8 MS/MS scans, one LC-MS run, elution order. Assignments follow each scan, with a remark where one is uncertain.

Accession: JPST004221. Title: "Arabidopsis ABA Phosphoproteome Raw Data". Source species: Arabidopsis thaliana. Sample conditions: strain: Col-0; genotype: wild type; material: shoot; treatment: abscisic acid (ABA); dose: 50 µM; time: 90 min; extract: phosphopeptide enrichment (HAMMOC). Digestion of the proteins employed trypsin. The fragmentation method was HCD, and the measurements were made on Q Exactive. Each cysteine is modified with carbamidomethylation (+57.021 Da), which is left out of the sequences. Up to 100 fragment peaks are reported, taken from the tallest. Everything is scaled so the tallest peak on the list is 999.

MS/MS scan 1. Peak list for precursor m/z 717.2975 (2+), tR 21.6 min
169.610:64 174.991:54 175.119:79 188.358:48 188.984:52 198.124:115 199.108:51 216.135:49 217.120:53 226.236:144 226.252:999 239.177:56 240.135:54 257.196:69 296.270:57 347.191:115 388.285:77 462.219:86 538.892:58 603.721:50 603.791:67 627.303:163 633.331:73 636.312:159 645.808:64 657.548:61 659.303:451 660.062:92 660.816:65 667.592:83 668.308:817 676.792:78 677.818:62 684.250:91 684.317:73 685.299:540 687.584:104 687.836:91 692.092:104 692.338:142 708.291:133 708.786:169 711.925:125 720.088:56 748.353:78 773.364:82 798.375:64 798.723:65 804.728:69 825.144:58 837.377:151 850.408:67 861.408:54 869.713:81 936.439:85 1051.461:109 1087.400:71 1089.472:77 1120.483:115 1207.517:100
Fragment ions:
mz,ion
198.12,b2-H2O
199.11,b2-NH3
216.14,b2
347.19,y3
462.22,y4
668.31,parent-H3PO4(2+)
685.30,parent-CH4SO(2+)
708.29,parent-H2O(2+)
708.79,parent-NH3(2+)
773.36,y7-CH4SO
837.38,y7
936.44,y8
1051.46,y9
1087.40,b9
1120.48,y10-H3PO4
1207.52,y11-H3PO4
Potential peptides:
1. KSS[+79.9663]DVEM[+15.9949]VDAEK (confidence 95%)
2. KS[+79.9663]SDVEM[+15.9949]VDAEK (confidence 5%)
Positional isomers that this scan does not fully resolve.
Elemental formula: C54H93N14O27PS | Calculated mass: 1432.5793 Da | Matched intensity: 37% | Measured neutral mass: 1432.580 Da | Order not fixed by the main ion series: K1-S2, E6-V8, A10-K12

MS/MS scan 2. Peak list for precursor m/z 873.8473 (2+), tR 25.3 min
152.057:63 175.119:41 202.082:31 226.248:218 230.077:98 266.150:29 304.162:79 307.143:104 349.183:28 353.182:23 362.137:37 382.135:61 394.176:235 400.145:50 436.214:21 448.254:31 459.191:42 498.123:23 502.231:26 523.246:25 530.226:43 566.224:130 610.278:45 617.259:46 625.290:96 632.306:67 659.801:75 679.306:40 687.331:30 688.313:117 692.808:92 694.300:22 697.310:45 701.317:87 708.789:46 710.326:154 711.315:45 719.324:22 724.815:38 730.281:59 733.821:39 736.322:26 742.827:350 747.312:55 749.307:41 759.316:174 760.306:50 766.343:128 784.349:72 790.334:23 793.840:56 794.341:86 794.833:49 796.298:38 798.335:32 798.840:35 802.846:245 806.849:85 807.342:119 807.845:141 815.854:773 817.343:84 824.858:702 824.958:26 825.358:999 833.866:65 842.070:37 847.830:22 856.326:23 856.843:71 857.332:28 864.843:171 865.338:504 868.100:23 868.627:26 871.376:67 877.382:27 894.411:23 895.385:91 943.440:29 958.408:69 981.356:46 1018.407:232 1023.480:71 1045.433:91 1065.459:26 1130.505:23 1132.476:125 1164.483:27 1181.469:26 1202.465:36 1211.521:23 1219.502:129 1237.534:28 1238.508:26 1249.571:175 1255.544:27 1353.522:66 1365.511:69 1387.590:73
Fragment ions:
mz,ion
202.08,a2
230.08,b2
307.14,y2
394.18,y3
400.15,b4-H3PO4
498.12,b4
566.22,y5
625.29,y11(2+)
659.80,y12-H3PO4(2+)
679.31,y6
708.79,y12(2+)
710.33,y13-H3PO4(2+)
749.31,y7-NH3
759.32,y13(2+)
766.34,y7
824.86,parent-H3PO4(2+)
825.36,parent-H3PO4(2+) 13C
864.84,parent-H2O(2+)
865.34,parent-NH3(2+)
895.39,y8
981.36,b8
1023.48,y9
1181.47,b10
1249.57,y11
1255.54,b12-H3PO4
1353.52,b12
Potential peptides:
1. NDTS[+79.9663]PEKESLGDSCK (confidence 99%)
Elemental formula: C65H108N19O33PS | Calculated mass: 1745.6815 Da | Matched intensity: 45% | Measured neutral mass: 1745.680 Da | Order not fixed by the main ion series: N1-D2, P5-E6, G11-D12, C14-K15

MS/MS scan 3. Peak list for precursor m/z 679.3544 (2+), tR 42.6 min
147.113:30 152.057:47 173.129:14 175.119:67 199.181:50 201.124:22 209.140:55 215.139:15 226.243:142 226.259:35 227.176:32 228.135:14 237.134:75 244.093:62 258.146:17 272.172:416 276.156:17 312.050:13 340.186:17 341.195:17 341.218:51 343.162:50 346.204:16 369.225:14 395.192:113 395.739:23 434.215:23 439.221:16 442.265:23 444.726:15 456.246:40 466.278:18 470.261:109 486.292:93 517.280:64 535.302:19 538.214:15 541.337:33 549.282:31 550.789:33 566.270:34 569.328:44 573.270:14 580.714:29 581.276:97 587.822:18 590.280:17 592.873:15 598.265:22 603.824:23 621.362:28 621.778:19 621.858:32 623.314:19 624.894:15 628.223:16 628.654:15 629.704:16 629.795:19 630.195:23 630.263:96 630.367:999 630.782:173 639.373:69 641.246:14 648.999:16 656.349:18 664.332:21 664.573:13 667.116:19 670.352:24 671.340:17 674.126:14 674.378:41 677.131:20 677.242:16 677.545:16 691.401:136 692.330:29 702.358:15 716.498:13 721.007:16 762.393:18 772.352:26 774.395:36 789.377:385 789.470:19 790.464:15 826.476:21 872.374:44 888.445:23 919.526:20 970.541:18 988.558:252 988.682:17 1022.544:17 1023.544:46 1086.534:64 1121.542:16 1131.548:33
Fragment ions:
mz,ion
175.12,y1
199.18,a2
227.18,b2
228.14,internal LN
244.09,internal NE
272.17,y2
341.20,y3-H3PO4
341.22,b3
343.16,internal NEV
346.20,y6-H3PO4(2+)
395.19,y6(2+)
395.74,y7-H3PO4(2+)
442.27,a4
444.73,y7(2+)
456.25,internal LNEV
470.26,b4
517.28,y9-H3PO4(2+)
541.34,a5
566.27,y9(2+)
569.33,b5
630.37,parent-H3PO4(2+)
670.35,parent-H2O(2+)
691.40,y6-H3PO4
692.33,y5
772.35,y6-NH3
789.38,y6
790.46,y7-H3PO4
888.45,y7
988.56,b9-H3PO4
1086.53,b9
Potential peptides:
1. LLNEVPPRS[+79.9663]PR (confidence 99%)
Elemental formula: C56H97N18O19P | Calculated mass: 1356.6915 Da | Matched intensity: 60% | Measured neutral mass: 1356.694 Da | Order not fixed by the main ion series: P7-S9

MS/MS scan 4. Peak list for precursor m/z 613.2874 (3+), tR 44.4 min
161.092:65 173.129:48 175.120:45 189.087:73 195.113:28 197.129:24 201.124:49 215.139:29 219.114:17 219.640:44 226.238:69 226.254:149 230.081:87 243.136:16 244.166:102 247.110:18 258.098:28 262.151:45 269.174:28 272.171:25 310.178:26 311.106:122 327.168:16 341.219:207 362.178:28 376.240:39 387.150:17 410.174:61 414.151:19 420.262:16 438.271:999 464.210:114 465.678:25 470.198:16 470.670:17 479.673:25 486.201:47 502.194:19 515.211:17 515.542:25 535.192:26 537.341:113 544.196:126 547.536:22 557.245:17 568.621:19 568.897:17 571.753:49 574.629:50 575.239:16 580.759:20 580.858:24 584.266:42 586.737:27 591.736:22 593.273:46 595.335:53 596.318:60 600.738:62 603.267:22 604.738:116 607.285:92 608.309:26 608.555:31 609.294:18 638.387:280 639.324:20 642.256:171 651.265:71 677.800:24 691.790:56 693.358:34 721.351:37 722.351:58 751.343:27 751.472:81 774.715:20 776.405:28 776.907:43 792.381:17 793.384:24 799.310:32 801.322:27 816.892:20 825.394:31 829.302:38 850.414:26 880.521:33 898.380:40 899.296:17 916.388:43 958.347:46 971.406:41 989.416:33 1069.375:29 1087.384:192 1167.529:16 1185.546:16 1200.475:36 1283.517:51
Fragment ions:
mz,ion
161.09,a2
173.13,internal TV-CO
189.09,b2
195.11,internal PP
197.13,internal VP
201.12,internal TV
215.14,internal LT
219.64,y4(2+)
243.14,internal EL
244.17,y2
269.17,y5(2+)
341.22,y3
376.24,y7(2+)
387.15,b4-H3PO4
420.26,y4-H2O
438.27,y4
470.67,b8-H2O(2+)
479.67,b8(2+)
535.19,b9-H2O(2+)
537.34,y5
544.20,b9(2+)
591.74,b10-H2O(2+)
600.74,b10(2+)
607.29,parent-H2O(3+)
638.39,y6
642.26,b11-H2O(2+)
651.27,b11(2+)
691.79,b12-H2O(2+)
751.47,y7
776.41,y14-H3PO4(2+)
776.91,y14-H3PO4(2+) 13C
825.39,y14(2+)
829.30,b7
880.52,y8
958.35,b8
989.42,b9-H3PO4
1069.38,b9-H2O
1087.38,b9
1200.48,b10
1283.52,b11-H2O
Potential peptides:
1. TSS[+79.9663]EKSEEELTVPPPK (confidence 65%)
2. TSSEKS[+79.9663]EEELTVPPPK (confidence 35%)
Positional isomers that this scan does not fully resolve.
Measured neutral mass: 1836.840 Da

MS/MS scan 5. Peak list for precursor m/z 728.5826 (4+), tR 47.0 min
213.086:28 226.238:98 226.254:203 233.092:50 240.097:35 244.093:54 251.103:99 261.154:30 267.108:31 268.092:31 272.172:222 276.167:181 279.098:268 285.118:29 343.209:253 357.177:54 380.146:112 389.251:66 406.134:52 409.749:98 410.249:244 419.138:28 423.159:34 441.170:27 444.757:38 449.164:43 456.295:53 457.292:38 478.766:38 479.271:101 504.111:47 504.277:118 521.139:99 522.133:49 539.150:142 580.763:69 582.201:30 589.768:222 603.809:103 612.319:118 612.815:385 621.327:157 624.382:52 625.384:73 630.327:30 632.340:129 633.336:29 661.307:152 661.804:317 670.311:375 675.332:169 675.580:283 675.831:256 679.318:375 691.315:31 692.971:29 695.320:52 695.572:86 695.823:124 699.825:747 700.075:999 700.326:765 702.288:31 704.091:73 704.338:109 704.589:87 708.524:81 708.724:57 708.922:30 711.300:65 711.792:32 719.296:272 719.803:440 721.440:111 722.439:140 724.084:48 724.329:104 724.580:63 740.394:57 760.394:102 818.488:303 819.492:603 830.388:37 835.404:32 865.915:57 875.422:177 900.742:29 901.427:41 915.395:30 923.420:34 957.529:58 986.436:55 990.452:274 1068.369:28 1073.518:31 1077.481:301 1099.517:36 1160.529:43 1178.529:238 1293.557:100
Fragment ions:
mz,ion
213.09,b2
261.15,y2
692.97,y20(3+)
699.83,y27(4+)
700.08,y27(4+) 13C
700.33,y27(4+) 13C2
704.09,parent-H3PO4(4+)
704.34,parent-H3PO4(4+) 13C
704.59,parent-H3PO4(4+) 13C2
724.08,parent-H2O(4+)
724.33,parent-NH3(4+)
724.58,parent-NH3(4+) 13C
835.40,b8
923.42,b19(2+)
Potential peptides:
1. DPPFHAVAPASNSHTSSAAAES[+79.9663]THSINK (confidence 30%)
2. DPPFHAVAPASNSHTSSAAAEST[+79.9663]HSINK (confidence 15%)
3. DPPFHAVAPASNSHTSSAAAESTHS[+79.9663]INK (confidence 10%)
Positional isomers that this scan does not fully resolve.
Measured neutral mass: 2910.301 Da

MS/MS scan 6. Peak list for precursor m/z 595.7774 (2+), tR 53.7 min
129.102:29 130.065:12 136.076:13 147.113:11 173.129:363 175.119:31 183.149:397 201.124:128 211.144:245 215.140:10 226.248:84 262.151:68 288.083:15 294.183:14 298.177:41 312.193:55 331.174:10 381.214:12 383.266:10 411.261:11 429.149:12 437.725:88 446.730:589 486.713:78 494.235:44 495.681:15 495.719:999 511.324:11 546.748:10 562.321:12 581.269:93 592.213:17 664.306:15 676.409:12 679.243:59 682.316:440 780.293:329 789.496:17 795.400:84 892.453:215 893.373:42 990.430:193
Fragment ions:
mz,ion
136.08,Y immonium
173.13,a2
175.12,y1
183.15,internal LP-CO
201.12,b2
211.14,internal LP
215.14,internal IT
262.15,y2
294.18,internal PIT-H2O
298.18,b3
312.19,internal PIT
331.17,y3-H3PO4
383.27,a4
411.26,b4
429.15,y3
446.73,y8-H3PO4(2+)
486.71,y8-H2O(2+)
494.24,y4-H3PO4
495.72,y8(2+)
581.27,y5-H3PO4
592.21,y4
679.24,y5
682.32,y6-H3PO4
780.29,y6
795.40,y7-H3PO4
892.45,y8-H3PO4
893.37,y7
990.43,y8
Potential peptides:
1. SLPITSYS[+79.9663]SR (confidence 95%)
Elemental formula: C48H80N13O20P | Calculated mass: 1189.5380 Da | Matched intensity: 93% | Measured neutral mass: 1189.540 Da | Order not fixed by the main ion series: S1-L2

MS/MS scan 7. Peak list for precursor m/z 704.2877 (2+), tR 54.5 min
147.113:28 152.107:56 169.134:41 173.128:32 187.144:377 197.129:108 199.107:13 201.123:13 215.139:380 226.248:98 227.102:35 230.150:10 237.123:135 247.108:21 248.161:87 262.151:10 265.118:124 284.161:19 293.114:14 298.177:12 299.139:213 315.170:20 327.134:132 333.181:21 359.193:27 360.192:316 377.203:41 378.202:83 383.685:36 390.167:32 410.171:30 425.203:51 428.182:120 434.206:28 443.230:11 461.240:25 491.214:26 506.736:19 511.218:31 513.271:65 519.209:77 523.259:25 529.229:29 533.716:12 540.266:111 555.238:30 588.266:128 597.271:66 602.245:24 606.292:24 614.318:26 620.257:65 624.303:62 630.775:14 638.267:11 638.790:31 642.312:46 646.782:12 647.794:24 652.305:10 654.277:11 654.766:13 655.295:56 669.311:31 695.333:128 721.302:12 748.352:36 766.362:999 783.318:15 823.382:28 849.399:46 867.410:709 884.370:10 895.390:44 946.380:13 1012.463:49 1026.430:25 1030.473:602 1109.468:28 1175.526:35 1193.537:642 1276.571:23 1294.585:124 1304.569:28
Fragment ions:
mz,ion
173.13,a2
201.12,b2
262.15,y2
284.16,b3-H3PO4
523.26,y4
555.24,y9-H3PO4(2+)
652.31,y5
655.30,parent-H3PO4(2+)
895.39,y7
1026.43,y8
1109.47,y9-H3PO4
Potential peptides:
1. SLT[+79.9663]MENENFSR (confidence 98%)
Elemental formula: C54H87N16O24PS | Calculated mass: 1406.5537 Da | Matched intensity: 4% | Measured neutral mass: 1406.561 Da | Order not fixed by the main ion series: S1-L2, E5-N6, N8-F9, S10-R11
Apparently also in the isolation window: LTYYTPEYETK, charge 2, m/z 704.34; its peaks: y1 147.11, b2 215.14, y2 248.16, y3 377.20, b3 378.20, y4 540.27, b5 642.31, y5 669.31, y6 766.36, y7 867.41, y8 1030.47, y9 1193.54, y10 1294.59

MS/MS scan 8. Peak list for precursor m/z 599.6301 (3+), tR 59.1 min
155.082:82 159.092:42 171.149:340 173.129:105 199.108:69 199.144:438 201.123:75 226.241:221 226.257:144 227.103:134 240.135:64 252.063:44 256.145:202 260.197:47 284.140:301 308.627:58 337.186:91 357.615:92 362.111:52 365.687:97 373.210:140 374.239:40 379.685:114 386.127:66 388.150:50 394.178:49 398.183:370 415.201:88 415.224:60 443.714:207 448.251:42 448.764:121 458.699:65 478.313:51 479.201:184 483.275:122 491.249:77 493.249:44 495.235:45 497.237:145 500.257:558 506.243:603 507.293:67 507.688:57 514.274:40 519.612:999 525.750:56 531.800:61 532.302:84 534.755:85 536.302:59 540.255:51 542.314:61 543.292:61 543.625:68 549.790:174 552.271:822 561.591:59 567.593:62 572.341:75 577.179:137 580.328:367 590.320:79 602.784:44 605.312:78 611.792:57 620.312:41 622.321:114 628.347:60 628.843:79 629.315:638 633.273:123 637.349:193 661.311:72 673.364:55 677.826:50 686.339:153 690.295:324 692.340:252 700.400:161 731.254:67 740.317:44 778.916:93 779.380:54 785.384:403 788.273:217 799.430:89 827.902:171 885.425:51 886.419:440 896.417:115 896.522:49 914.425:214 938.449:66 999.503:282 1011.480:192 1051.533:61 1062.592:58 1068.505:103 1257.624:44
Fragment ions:
mz,ion
159.09,W immonium
240.14,b3
362.11,internal PPS[+79.9663]
373.21,y3
398.18,internal PWN
448.76,y8(2+)
483.28,y9-H3PO4(2+)
495.24,internal PWNP
531.80,y10-H3PO4(2+)
540.26,b5
552.27,y14(3+)
572.34,y5
580.33,y11-H3PO4(2+)
620.31,y11-H2O(2+)
629.32,y11(2+)
637.35,y12-H3PO4(2+)
677.83,y12-NH3(2+)
686.34,y12(2+)
700.40,y6
778.92,y14-H3PO4(2+)
779.38,y13(2+)
827.90,y14(2+)
896.52,y8
999.50,b10-H3PO4
1062.59,y10-H3PO4
1257.62,y11
Potential peptides:
1. AAPWNPPS[+79.9663]PVQAKPEK (confidence 99%)
Elemental formula: C79H122N21O25P | Calculated mass: 1795.8658 Da | Matched intensity: 29% | Measured neutral mass: 1795.868 Da | Order not fixed by the main ion series: P6-S8, P9-V10, A12-K13, P14-K16